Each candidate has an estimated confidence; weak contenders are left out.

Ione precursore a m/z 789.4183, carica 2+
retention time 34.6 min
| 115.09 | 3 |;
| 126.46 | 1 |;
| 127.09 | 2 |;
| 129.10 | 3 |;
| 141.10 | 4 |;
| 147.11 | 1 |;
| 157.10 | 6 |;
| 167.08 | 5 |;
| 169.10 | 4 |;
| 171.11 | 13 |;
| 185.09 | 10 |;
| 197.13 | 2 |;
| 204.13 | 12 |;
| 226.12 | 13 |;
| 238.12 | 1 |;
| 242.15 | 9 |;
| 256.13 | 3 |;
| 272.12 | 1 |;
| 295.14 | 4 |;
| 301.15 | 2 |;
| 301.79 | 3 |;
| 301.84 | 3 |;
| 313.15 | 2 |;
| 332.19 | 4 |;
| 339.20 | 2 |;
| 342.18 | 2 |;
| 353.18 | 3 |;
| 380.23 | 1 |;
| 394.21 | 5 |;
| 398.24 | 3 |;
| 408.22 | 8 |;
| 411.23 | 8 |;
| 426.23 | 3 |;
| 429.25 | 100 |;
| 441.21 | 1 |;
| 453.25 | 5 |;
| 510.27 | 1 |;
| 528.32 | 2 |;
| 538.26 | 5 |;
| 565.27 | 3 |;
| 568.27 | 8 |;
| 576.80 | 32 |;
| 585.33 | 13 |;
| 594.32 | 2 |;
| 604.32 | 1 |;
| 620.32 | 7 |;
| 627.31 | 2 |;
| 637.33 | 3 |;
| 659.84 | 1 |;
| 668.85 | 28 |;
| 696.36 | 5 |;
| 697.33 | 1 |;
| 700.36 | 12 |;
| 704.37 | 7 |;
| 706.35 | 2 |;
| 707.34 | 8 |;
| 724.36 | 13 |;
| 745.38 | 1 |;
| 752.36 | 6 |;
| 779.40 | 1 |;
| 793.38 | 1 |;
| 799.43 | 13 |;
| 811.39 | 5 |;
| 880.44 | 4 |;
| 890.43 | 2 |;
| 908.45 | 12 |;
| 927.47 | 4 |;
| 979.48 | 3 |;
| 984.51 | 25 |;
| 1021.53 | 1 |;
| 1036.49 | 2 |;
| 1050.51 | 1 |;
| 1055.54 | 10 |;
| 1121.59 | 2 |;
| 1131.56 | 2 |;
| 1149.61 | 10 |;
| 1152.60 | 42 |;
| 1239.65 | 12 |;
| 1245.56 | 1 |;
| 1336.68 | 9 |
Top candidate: IGAPSPAGQVDGVPQGK [almost certain, 99%]
PTMs: none; Elemental formula: C68H112N20O23; Monoisotopic mass: 1576.8209 Da; Protein: AAA+ ATPase domain-containing protein (SMACR_00962, A0A8S8ZTB7); Position in protein: 204-220; Species: Sordaria macrospora; Precursor neutral mass: 1576.822 Da; Residues whose order the peaks leave open: I1-G2
Explained peaks:
y1-H2O	129.10
int AP-CO	141.10
y1	147.11
int GV	157.10
int PS-H2O	167.08
int AP	169.10
b2	171.11
int PS	185.09
int VP	197.13
y2	204.13
int PQ	226.12
int APS-H2O	238.12
b3	242.15
int APS	256.13
int VDG	272.12
int GAPS	313.15
y3	332.19
b4	339.20
int APSP	353.18
a5	398.24
b5-H2O	408.22
y4-H2O	411.23
b5	426.23
y4	429.25
int PAGQV	453.25
y5	528.32
int PSPAGQ	538.26
int PAGQVD	568.27
y12++	576.80
y6	585.33
b7	594.32
y13++	620.32
y14-H2O++	659.84
y14++	668.85
y7	700.36
y15++	704.37
y16-NH3++	724.36
b9	779.40
y8	799.43
y9	927.47
y10	984.51
b12	1050.51
y11	1055.54
a13	1121.59
b13	1149.61
y12	1152.60
y13	1239.65
y14	1336.68

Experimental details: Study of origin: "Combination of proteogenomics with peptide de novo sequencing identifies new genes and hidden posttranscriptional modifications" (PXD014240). Taxonomy: Sordaria macrospora. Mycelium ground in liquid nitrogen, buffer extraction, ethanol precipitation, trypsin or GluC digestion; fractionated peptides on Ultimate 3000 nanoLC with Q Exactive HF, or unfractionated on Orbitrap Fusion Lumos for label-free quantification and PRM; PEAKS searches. Conditions of this sample: strain: R19027 (wild type); genotype: wild type; genome: PRJNA391581; material: mycelium; time: 7 days; medium: BMM liquid medium; method: trypsin digestion, pH 8. The proteins were cleaved with trypsin.